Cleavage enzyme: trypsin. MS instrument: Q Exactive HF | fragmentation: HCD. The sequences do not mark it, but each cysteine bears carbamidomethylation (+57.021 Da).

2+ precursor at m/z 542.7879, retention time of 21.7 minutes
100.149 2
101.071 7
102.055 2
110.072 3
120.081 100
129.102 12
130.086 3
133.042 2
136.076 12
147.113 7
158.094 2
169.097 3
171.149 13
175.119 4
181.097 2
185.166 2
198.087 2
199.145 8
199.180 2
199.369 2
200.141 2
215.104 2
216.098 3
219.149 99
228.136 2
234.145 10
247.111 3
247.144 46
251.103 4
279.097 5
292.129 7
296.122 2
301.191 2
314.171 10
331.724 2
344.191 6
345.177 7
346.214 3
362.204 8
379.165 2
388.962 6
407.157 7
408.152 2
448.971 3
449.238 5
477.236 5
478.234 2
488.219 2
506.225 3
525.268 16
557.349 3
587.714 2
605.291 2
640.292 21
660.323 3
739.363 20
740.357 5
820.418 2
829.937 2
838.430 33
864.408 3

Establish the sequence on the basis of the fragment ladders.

The precursor at m/z 542.7879, charge 2+, has a neutral mass of 1083.561 Da.

y series | from C-terminus | start H2O + H+ (19.018):
y1 147.113: +128.095 = K
y2 234.145: +87.032 = S
y3 362.204: +128.059 = Q
y4 525.268: +163.064 = Y
y5 640.292: +115.024 = D
y6 739.363: +99.071 = V
y7 838.430: +99.067 = V
MH+ exceeds the last y ion by 246.14, corresponding to maybe F + V; order not shown

Start at 1.007 (a proton) and follow the b series from the N-terminus:
b2 247.144: +246.137 = maybe F + V; order not shown
b3 346.214: +99.070 = V

What the steps support is <gap 246.137>VVDYQSK; they leave the rest open.

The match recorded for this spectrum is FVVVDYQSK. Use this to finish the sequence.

Gap 246.137 -> FV (246.137)
Whole peptide: calculated 1083.560 Da, measured 1083.561.

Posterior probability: 99%
Identified fragments:
147.113	y1
234.145	y2
362.204	y3
525.268	y4
640.292	y5
739.363	y6
838.430	y7
247.144	b2
346.214	b3
129.102	y1-H2O
130.086	y1-NH3
344.191	y3-H2O
345.177	y3-NH3
820.418	y7-H2O
219.149	a2
171.149	internal VV-CO
198.087	internal QS-H2O
199.145	internal VV
215.104	internal VD
216.098	internal QS
251.103	internal DY-CO
279.097	internal DY
292.129	internal YQ
314.171	internal VVD
407.157	internal DYQ
477.236	internal VVDY
506.225	internal VDYQ
101.071	Q immonium
120.081	F immonium
136.076	Y immonium